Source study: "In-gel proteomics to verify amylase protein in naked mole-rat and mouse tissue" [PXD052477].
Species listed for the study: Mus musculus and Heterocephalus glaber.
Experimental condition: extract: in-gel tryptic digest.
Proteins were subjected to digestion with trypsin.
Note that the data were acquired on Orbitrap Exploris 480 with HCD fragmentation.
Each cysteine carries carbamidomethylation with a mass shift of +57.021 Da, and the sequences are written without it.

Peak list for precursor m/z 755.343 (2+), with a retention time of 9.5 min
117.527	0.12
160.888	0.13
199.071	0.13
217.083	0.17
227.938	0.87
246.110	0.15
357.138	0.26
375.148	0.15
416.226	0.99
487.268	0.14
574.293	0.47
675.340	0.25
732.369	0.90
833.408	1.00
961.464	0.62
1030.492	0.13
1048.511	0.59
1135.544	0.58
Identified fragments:
  416.226 y(4)
  487.268 y(5) +A
  574.293 y(6) +S
  675.340 y(7) +T
  732.369 y(8) +G
  833.408 y(9) +T
  961.464 y(10) +Q
  1048.511 y(11) +S
  1135.544 y(12) +S
  246.110 b(3) +TGS
  375.148 b(4) +E
  1030.492 y(11)-H2O
  357.138 b(4)-H2O
  199.071 internal SE-H2O
  217.083 internal SE
Peptide call: TGSESSQTGTSAPSGR, high, 99%
Modified residues: none
Elemental formula: C57H96N20O28
Theoretical neutral mass: 1508.6703 Da
Backbone bonds with an ion: 10 of 15
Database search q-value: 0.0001
Stretches of unproven order: T1-S3, P13-R16